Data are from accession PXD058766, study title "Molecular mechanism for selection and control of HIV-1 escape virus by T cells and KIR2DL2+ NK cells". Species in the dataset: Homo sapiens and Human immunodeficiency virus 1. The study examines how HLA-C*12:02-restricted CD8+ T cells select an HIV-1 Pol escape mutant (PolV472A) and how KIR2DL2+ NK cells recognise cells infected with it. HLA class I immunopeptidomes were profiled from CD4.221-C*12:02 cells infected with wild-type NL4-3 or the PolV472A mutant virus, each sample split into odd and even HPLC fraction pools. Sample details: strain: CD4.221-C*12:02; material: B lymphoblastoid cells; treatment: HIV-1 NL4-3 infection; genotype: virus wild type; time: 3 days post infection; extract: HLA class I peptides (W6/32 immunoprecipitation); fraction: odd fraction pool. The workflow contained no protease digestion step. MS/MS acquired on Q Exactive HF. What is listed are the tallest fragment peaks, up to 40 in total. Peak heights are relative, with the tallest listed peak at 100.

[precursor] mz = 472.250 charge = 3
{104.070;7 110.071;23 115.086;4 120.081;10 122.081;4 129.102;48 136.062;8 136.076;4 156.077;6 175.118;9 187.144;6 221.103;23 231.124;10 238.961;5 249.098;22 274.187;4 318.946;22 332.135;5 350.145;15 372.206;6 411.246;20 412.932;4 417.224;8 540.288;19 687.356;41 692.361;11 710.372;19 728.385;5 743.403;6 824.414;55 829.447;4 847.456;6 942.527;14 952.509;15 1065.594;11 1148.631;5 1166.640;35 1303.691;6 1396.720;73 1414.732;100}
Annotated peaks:
110.071	imm. H
120.081	imm. F
175.118	y1
221.103	a2
249.098	b2
274.187	y2
332.135	b3-H2O
350.145	b3
411.246	y3
540.288	y4
687.356	y5
710.372	b6-H2O
728.385	b6
824.414	y6
952.509	y7
1065.594	y8
1148.631	y9-H2O
1166.640	y9
1303.691	y10
1414.732	p
Proposed peptides: {"[-17.0265]-QHTLKHFEHVR": "high"}
Theoretical neutral mass: 1413.7266 Da
Share of listed intensity explained: 63%
Bond coverage: 10 of 10
Source protein: Amyloid-beta precursor protein (APP, P05067)
Position in protein: 506-516